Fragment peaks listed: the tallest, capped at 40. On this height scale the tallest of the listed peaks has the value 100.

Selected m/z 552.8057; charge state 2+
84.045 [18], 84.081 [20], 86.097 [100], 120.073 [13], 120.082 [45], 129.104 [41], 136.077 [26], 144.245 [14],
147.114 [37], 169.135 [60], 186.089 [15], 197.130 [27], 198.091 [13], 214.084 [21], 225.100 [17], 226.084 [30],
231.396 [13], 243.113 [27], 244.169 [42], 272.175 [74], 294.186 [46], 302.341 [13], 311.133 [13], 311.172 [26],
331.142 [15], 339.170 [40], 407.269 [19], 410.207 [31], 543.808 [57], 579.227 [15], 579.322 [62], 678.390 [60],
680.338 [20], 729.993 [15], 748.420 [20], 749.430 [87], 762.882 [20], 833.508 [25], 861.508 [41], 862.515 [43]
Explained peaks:
147.114: y1 +K
294.186: y2 +F
407.269: y3 +I
579.322: y5 +GD
678.390: y6 +V
749.430: y7 +A
862.515: y8 +I
243.113: b2 +QN
129.104: y1-H2O
225.100: b2-H2O
226.084: b2-NH3
339.170: b3-NH3
410.207: b4-NH3
680.338: b7-H2O
543.808: p-H2O++
84.045: Imm-Q-NH3
84.081: Imm-K-NH3
86.097: Imm-L/I
120.082: Imm-F
Rank 1: QNIAVGDIFK
Assignment confidence: very high
Molecular formula: C50H81N13O15; Error: -0.6 ppm; Intensity explained: 61%; Measured neutral mass: 1103.597 Da

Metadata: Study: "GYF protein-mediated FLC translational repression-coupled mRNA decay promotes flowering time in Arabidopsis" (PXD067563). This one is from Arabidopsis thaliana. Sample conditions: material: seedlings; time: 1 week old; genotype: wild type; treatment: GFP-Trap pull-down; extract: GFP-Trap immunoprecipitate, on-bead digest. Proteolytic enzyme: trypsin. Instrument: Orbitrap Eclipse; fragmentation: HCD.